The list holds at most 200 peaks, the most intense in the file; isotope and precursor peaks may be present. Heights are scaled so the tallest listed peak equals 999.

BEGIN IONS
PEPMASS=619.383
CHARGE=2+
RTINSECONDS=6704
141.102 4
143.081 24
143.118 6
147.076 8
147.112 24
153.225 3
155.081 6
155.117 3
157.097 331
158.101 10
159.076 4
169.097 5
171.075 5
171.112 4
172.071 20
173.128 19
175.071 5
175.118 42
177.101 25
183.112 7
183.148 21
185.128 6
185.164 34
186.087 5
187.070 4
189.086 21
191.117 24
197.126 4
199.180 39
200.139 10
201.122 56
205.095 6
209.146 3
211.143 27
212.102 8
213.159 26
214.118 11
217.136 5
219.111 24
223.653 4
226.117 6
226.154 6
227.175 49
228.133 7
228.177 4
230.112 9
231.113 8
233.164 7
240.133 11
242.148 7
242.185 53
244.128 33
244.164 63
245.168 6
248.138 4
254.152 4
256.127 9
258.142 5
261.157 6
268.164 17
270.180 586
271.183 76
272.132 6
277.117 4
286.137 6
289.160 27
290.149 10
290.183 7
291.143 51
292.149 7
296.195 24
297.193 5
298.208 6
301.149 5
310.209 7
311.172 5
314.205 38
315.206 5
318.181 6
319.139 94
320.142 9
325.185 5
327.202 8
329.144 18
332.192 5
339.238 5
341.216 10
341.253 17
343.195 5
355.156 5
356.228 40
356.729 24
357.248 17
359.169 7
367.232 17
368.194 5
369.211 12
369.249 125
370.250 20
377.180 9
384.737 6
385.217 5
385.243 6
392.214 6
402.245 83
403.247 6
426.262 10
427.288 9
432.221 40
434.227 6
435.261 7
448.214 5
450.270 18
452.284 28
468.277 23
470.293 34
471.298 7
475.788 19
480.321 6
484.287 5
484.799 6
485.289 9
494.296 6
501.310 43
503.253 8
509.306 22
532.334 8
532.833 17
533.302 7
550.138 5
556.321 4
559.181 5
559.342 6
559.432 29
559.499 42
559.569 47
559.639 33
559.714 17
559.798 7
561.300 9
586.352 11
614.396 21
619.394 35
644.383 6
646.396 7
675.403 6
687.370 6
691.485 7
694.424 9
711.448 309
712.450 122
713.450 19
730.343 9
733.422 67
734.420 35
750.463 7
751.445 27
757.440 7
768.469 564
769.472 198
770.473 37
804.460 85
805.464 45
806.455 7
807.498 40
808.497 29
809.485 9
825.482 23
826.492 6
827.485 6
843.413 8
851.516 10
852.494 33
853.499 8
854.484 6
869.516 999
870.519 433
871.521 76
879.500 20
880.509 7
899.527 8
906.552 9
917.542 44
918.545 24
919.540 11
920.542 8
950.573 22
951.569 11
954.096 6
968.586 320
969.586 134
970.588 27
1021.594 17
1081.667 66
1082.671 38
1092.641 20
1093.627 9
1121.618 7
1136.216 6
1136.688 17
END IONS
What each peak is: y1 +R (175.118) | y2 +N (289.160) | y3 +L (402.245) | y4 +V (501.310) | y5 +L (614.396) | y6 +P (711.448) | y6^2 (356.228) | y7 +G (768.469) | y7^2 (384.737) | y8 +T (869.516) | y8^2 (435.261) | y9 +V (968.586) | y9^2 (484.799) | y10 +L (1081.667) | b1 +[+43.0058]-L (157.097) | b2 +L (270.180) | b3 +V (369.249) | b4 +T (470.293) | y2-NH3 (272.132) | y3-NH3 (385.217) | y4-NH3 (484.287) | y6-NH3 (694.424) | y7-NH3 (751.445) | y8-NH3 (852.494) | y8-H2O^2 (426.262) | y9-H2O (950.573) | y9-H2O^2 (475.788) | y10-H2O^2 (532.334) | b4-H2O (452.284) | b5-H2O (509.306) | a2 (242.185) | a3 (341.253) | int GP (155.081) | int TG (159.076) | int VT-CO (173.128) | int VT-H2O (183.112) | int PL-CO (183.148) | int LV-CO (185.164) | int LN-CO (200.139) | int VT (201.122) | int PL (211.143) | int LV (213.159) | int LN (228.133) | int VTG-H2O (240.133) | int TGP (256.127) | int VTG (258.142) | int GPL (268.164) | int LVT-H2O (296.195) | int PLV (310.209) | int LVT (314.205) | int VLN (327.202) | int GPLV (367.232) | int TGPL (369.211) | b1 13C (158.101) | b2 13C (271.183) | int LVT 13C (315.206) | y6^2 13C (356.729) | b3 13C (370.250) | y3 13C (403.247) | b4 13C (471.298) | y6 13C (712.450) | y6 13C2 (713.450) | y7 13C (769.472) | y7 13C2 (770.473) | y8-NH3 13C (853.499) | y8 13C (870.519) | y8 13C2 (871.521) | y9-H2O 13C (951.569) | y9 13C (969.586) | y9 13C2 (970.588) | y10 13C (1082.671)
Leading candidate: [+43.0058]-LLVTGPLVLNR [high]
PTMs: carbamylation on the N-terminus | Formula: C56H100N16O15 | Explained intensity: 74%

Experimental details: The origin of the sample is Homo sapiens. Sample conditions: strain: NB4; material: cells; medium: RPMI-1640; method: label-free nanoLC-MS/MS, Q Exactive, Top10 HCD. Peptide fragmentation: HCD.